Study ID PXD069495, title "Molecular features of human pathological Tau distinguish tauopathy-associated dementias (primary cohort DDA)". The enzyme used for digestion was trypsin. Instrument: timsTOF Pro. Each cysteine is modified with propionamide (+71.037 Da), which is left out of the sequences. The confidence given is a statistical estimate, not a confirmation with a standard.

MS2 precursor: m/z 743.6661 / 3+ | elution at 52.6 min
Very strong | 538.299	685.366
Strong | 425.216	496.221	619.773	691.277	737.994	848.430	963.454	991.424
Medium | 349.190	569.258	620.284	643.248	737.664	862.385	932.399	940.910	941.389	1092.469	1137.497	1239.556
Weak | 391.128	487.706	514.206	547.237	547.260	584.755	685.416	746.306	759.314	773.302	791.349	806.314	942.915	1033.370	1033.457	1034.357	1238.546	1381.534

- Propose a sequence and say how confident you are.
  YGKPGCNAETCDYFLSYR, secure, 99%

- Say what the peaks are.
  - 349.190: b3
- 391.128: internal TCD
- 425.216: y3
- 487.706: b9-NH3^2+
- 496.221: b9^2+
- 514.206: internal PGCNA
- 538.299: y4
- 569.258: y8^2+
- 619.773: y9^2+
- 643.248: internal PGCNAE
- 685.366: y5
- 691.277: b12^2+
- 737.664: precursor-H2O^3+
- 737.994: precursor-NH3^3+
- 791.349: b7
- 848.430: y6
- 862.385: b8
- 932.399: y15-NH3^2+
- 940.910: y15^2+
- 963.454: y7
- 991.424: b9
- 1033.457: y17^2+
- 1092.469: b10
- 1137.497: y8
- 1238.546: y9
- 1239.556: y9 isotope
- 1381.534: b12

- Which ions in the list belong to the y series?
  y3, y4, y5, y6, y7, y8, y9, y15 and y17.

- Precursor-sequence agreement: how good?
  m/z calculated: 743.6628. Resulting error: +4.4 ppm.

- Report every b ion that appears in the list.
  b3, b7, b8, b9, b10 and b12.

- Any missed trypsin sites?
  None present.